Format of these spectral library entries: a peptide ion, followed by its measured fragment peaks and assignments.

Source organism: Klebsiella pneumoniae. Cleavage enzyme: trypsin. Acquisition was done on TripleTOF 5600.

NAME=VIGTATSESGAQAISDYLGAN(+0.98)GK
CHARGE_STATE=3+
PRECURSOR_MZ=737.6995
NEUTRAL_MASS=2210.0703
# mass/charge | rel_int | label
155.082 | 10 | 
157.134 | 17 | 
159.092 | 14 | 
171.113 | 11 | 
175.119 | 47 | 
183.112 | 10 | 
183.149 | 11 | 
185.129 | 13 | 
185.165 | 81 | a(2)
186.125 | 9 | y(2)-H2O
197.129 | 9 | 
200.103 | 26 | 
201.123 | 13 | 
204.135 | 63 | y(2)
211.145 | 10 | 
212.103 | 15 | 
213.160 | 51 | b(2)
249.160 | 10 | 
258.162 | 15 | 
272.169 | 8 | 
283.141 | 8 | 
288.203 | 9 | 
293.099 | 25 | 
299.172 | 31 | 
301.152 | 26 | y(3)-H2O
311.170 | 10 | 
312.048 | 59 | 
319.161 | 72 | y(3)
330.060 | 60 | 
348.072 | 9 | 
353.220 | 9 | b(4)-H2O
357.173 | 10 | 
366.128 | 23 | SDY internal
390.198 | 14 | y(4)
401.215 | 15 | 
404.185 | 8 | 
410.026 | 43 | 
428.037 | 100 | 
429.211 | 15 | 
446.235 | 13 | 
447.221 | 77 | y(5)
451.220 | 10 | 
508.005 | 69 | 
520.239 | 9 | 
543.315 | 9 | b(6)
560.301 | 33 | y(6)
567.749 | 11 | 
587.311 | 14 | 
723.368 | 16 | y(7)
744.325 | 15 | 
797.344 | 11 | 
838.394 | 13 | y(8)
885.427 | 25 | y(18)^2
903.434 | 13 | b(10)
904.439 | 16 | 
907.418 | 12 | y(9)-H2O
921.442 | 11 | 
924.451 | 15 | 
925.430 | 91 | y(9)
956.463 | 13 | b(11)-H2O
1038.507 | 24 | y(10)
1077.541 | 58 | 
1078.531 | 25 | 
1109.542 | 26 | y(11)
END
Estimated confidence: 0.99